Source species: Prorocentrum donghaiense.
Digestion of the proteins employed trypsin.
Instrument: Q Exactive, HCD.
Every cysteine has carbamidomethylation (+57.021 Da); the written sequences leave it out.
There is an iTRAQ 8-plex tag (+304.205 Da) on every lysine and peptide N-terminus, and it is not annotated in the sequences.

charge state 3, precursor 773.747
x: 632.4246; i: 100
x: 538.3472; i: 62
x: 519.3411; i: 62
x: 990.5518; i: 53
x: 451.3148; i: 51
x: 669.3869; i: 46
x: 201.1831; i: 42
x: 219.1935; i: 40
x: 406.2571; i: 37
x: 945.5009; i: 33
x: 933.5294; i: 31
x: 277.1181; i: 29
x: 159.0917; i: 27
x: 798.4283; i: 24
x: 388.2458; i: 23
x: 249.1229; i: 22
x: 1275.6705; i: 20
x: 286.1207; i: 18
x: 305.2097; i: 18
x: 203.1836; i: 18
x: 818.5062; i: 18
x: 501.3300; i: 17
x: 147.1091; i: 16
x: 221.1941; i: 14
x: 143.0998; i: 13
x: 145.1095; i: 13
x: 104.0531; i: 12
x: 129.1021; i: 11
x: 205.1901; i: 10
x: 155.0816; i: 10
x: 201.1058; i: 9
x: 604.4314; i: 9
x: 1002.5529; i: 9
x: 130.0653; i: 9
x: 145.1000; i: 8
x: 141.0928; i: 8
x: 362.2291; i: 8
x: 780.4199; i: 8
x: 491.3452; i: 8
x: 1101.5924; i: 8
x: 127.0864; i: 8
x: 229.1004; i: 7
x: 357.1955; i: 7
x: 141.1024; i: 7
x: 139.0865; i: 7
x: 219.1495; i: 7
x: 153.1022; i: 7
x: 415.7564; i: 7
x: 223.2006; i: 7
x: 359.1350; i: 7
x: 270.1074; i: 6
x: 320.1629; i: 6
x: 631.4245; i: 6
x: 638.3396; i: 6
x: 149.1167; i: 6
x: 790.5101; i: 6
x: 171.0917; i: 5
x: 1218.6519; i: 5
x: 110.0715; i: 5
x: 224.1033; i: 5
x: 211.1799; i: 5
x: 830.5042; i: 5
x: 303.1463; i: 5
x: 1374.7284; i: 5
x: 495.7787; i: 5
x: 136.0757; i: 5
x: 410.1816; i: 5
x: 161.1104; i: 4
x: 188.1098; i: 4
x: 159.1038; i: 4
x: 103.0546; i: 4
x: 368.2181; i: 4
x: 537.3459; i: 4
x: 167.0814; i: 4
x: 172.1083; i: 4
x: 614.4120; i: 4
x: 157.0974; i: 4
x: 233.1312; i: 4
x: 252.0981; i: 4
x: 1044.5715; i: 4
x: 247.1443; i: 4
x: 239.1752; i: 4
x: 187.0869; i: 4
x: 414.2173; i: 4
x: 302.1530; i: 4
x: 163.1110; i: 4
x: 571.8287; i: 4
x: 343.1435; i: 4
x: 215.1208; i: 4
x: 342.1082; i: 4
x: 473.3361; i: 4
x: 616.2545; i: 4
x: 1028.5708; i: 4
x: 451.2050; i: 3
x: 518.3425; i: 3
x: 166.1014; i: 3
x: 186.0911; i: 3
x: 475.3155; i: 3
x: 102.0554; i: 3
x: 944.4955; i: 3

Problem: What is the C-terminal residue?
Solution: K, lysine.

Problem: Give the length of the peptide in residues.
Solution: It contains 15 residues.

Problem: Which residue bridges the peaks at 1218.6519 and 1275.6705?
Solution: For a gap of 57.0186, the match is glycine (G), with residue mass 57.0215.

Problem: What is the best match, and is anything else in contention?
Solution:
1. TILWN[Deamidated]GPMGVFEMSK [99%]

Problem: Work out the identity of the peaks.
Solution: 451.31 (y1); 538.35 (y2); 669.39 (y3); 798.43 (y4); 945.50 (y5); 1044.57 (y6); 1101.59 (y7); 406.26 (b1); 519.34 (b2); 632.42 (b3); 818.51 (b4); 933.53 (b5); 990.55 (b6); 1218.65 (b8); 1275.67 (b9); 1374.73 (b10); 780.42 (y4-18); 501.33 (b2-18); 614.41 (b3-18); 491.35 (a2); 604.43 (a3); 790.51 (a4); 127.09 (internal GP-28); 129.10 (internal GV-28); 155.08 (internal GP); 157.10 (internal GV); 201.11 (internal PM-28); 219.15 (internal VF-28); 229.10 (internal PM); 247.14 (internal VF); 249.12 (internal FE-28); 270.11 (internal N[Deamidated]GP); 277.12 (internal FE); 286.12 (internal GPM); 343.14 (internal GPMG); 359.14 (internal WN[Deamidated]G); 102.06 (imm E); 104.05 (imm M); 159.09 (imm W); 305.21 (intact tag)

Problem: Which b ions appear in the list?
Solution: b1, b2, b3, b4, b5, b6, b8, b9 and b10.

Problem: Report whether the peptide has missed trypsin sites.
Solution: None present.

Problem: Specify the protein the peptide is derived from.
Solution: Phosphoglycerate kinase (PCOR1329_LOCUS60961, A0ABN9VWM9, Prorocentrum cordatum), residues 361 to 375 (shared; other genes: 1).